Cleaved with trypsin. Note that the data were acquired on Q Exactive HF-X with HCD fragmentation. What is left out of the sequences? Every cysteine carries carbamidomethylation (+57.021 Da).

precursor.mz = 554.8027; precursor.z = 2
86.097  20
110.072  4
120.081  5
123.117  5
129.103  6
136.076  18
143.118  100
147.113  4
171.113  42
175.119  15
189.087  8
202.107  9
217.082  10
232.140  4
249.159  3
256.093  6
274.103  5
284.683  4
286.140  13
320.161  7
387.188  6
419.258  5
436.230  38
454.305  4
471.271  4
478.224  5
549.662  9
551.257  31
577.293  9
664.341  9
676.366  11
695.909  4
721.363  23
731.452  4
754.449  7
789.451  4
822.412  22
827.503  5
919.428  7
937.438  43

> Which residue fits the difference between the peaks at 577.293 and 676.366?
A residue mass of 99.068, that of valine (V), matches the observed gap of 99.073.

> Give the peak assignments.
y1+ +R 175.119, y4+ +STD 478.224, y5+ +V 577.293, y6+ +V 676.366, y7+ +I 789.451, b3+ +VGY 320.161, a2+ 129.103, L/I immonium 86.097, Y immonium 136.076

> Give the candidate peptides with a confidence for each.
VGYIVVSTDR
Confidence in the match: secure
Other possibilities: none

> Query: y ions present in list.
y1, y4, y5, y6 and y7.

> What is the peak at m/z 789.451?
At m/z 789.451 the ion is y7+, which denotes the last 7 residues (IVVSTDR), charge 1+.

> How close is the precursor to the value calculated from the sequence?
Expected m/z 554.8035; deviation -1.4 ppm.